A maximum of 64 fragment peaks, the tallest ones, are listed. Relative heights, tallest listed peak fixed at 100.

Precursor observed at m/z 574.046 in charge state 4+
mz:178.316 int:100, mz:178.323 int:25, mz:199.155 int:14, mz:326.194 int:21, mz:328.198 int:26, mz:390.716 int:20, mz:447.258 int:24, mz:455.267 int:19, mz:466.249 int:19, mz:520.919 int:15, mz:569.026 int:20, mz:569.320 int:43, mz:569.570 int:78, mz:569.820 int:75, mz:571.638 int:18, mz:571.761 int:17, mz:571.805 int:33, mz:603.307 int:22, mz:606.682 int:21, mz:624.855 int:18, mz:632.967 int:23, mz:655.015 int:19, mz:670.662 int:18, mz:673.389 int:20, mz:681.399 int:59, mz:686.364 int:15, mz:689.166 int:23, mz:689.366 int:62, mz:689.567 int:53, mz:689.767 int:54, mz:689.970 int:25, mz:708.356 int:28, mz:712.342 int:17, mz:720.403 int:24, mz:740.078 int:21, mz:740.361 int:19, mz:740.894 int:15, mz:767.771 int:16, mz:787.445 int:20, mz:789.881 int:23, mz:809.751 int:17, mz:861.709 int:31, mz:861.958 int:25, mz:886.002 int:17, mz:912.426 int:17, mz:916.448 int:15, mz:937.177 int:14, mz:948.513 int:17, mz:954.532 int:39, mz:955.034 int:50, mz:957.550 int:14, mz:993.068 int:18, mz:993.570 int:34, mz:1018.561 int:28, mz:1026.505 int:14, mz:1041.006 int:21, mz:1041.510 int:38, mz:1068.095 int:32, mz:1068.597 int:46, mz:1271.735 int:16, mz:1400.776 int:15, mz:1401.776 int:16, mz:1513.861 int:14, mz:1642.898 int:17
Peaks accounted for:
603.307 → y10(2+)
632.967 → y16(3+)
670.662 → y17(3+)
708.356 → y18(3+)
912.426 → z15(2+)
948.513 → y7
Putative IDs:
1. GLLLGEVYNEAGEHWDLHLK, good
PTMs: none | Molecular formula: C105H157N27O31 | Monoisotopic mass: 2292.1539 Da | Bond coverage: 6 of 19 | Precursor neutral mass: 2292.155 Da

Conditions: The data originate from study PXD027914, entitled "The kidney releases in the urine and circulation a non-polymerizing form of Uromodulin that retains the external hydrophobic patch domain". The peptides come from proteins digested with trypsin. The data were collected using EThcD fragmentation.